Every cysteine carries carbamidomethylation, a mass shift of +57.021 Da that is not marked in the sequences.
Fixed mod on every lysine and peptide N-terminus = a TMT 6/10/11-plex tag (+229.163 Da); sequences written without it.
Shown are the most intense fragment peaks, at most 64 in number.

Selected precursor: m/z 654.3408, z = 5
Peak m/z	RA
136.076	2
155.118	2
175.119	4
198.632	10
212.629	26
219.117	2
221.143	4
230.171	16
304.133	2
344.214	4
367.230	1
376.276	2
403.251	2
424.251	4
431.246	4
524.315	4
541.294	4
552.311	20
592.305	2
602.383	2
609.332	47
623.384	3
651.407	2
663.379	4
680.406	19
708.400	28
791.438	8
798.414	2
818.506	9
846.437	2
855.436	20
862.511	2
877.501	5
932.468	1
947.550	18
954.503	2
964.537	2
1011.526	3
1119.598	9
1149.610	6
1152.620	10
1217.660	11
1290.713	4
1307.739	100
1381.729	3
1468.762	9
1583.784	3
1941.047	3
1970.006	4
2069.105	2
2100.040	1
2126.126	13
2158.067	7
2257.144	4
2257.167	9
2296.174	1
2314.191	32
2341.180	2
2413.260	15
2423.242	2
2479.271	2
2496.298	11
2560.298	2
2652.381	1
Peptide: HQGVMVGMGQKDCYVGDEAQSKR, high, 85%
Modifications: only the fixed ones
Formula: C129[13C]12H230N37[15N]3O42S3
Theoretical neutral mass: 3266.6567 Da
Precursor mass error: +3.3 ppm
Share of listed intensity explained: 16%
Taxon: Homo sapiens
Measured neutral mass: 3266.668 Da
Residues whose order the peaks leave open: Q2-G3, V4-C13, Y14-V15, G16-D17, A19-K22
Assigned peaks: 136.08: imm(Y) | 175.12: y1 | 230.17: intact tag | 367.23: b1 | 524.32: a3 | 552.31: b3 | 602.38: y3-NH3 | 818.51: y5 | 947.55: y6 | 1119.60: y8 | 1381.73: y10

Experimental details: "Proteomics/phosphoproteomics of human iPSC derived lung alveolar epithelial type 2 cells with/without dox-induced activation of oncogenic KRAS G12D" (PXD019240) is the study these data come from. The biological material was derived from Homo sapiens. Tryptic digestion, TMT 10-plex labelling of eight samples, pooling, basic reversed-phase HPLC into 12 fractions; each fraction analysed directly for proteome and after phosphopeptide enrichment; HCD on Q Exactive HF-X; MaxQuant/Andromeda peak lists. Sample conditions: strain: iPSC line with NKX2-1 GFP and SFTPC tdTomato reporters; material: iPSC-derived alveolar epithelial type 2 cells; genotype: doxycycline-inducible KRAS G12D in AAVS1; extract: whole proteome; tmt mix: doxycycline vs vehicle. The digest was prepared with trypsin. Spectra were acquired on Q Exactive HF-X. Peaks come from MaxQuant's processed lists, in which most multiply charged fragments are given as 1+.